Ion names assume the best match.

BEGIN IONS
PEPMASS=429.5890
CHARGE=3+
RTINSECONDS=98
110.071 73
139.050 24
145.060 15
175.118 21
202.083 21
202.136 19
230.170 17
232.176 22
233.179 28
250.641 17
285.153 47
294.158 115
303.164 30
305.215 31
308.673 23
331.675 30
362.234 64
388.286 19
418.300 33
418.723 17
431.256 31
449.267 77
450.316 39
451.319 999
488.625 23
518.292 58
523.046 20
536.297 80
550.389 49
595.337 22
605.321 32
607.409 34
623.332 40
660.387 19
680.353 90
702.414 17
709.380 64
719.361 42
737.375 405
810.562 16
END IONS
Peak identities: y1 +K[TMTpro] = 451.319, y2 +V = 550.389, y3 +G = 607.409, b1 +[TMTpro]-G = 362.234, b2 +S = 449.267, b3 +S = 536.297, b4 +S = 623.332, b5 +G = 680.353, b6 +G = 737.375, b2-H2O = 431.256, b3-H2O = 518.292, b4-H2O = 605.321, b6-H2O = 719.361, a4 = 595.337, a6 = 709.380, int SG = 145.060, int SGG = 202.083, intact tag = 305.215
Ranking:
  [TMTpro]-GSSSGGVK[TMTpro], probability 99%
Elemental formula: C42[13C]14H97N11[15N]4O18
Precursor mass error: -2.7 ppm
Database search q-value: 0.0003
Measured neutral mass: 1285.745 Da

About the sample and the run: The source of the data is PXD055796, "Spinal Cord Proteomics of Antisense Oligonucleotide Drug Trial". The sample analysed here came from Homo sapiens. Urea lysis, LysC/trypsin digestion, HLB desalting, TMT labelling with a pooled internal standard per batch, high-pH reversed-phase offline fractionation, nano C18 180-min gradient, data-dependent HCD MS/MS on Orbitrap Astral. Sample conditions: run type: fraction series; material: spinal cord tissue; extract: high-pH reversed-phase peptide fraction; fraction: 87. Proteins were digested with trypsin. Instrument: Orbitrap Astral (fragmentation by HCD).